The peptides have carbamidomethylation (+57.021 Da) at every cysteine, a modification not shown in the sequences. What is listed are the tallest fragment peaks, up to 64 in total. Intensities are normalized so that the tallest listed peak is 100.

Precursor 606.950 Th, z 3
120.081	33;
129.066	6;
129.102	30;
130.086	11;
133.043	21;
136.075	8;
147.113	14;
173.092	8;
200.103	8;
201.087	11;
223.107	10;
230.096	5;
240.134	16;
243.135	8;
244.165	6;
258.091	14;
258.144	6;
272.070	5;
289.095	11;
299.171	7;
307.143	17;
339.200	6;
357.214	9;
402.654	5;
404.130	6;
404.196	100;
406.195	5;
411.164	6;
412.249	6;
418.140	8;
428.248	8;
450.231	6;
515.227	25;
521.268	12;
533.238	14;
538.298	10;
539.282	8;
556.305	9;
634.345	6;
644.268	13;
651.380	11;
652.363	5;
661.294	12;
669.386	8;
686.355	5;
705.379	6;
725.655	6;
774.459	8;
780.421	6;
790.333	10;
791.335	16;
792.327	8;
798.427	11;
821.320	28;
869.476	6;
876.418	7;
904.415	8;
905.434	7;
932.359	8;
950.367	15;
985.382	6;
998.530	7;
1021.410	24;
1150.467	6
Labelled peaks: 147.11 y1 +K | 307.14 y2 +C | 404.20 y3 +P | 533.24 y4 +E | 661.29 y5 +Q | 821.32 y6 +C | 411.16 y6^2 | 950.37 y7 +Q[Deamidated] | 1021.41 y8 +A | 1150.47 y9 +E | 258.14 b2 +EK | 357.21 b3 +V | 428.25 b4 +A | 556.31 b5 +Q | 669.39 b6 +L | 798.43 b7 +E | 869.48 b8 +A | 998.53 b9 +Q[Deamidated] | 129.10 y1-H2O | 130.09 y1-NH3 | 515.23 y4-H2O | 644.27 y5-NH3 | 402.65 y6-NH3^2 | 932.36 y7-H2O | 240.13 b2-H2O | 339.20 b3-H2O | 538.30 b5-H2O | 539.28 b5-NH3 | 651.38 b6-H2O | 652.36 b6-NH3 | 780.42 b7-H2O | 173.09 int. EA-CO | 200.10 int. AQ | 201.09 int. EA | 230.10 int. PC-CO | 243.14 int. LE | 258.09 int. PC | 289.10 int. CQ | 299.17 int. VAQ | 418.14 int. Q[Deamidated]CQ | 133.04 immonium C(cam)
Peptide candidates:
- EKVAQLEAQ[Deamidated]CQEPCK 99%
Mods: deamidation on Q9; Calculated monoisotopic mass: 1817.8288 Da; Intensity explained: 74%; Cleavages seen: 13 of 14; Source protein: Fibrinogen gamma chain (FGG, P02679)

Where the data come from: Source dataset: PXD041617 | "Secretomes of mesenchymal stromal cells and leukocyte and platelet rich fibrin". The sample was taken from Homo sapiens. Sample conditions: material: L-PRF conditioned medium; extract: conditioned medium, 3 kDa ultrafiltration. The proteins had been digested by trypsin. MS/MS on LTQ Orbitrap Elite, fragmentation by HCD.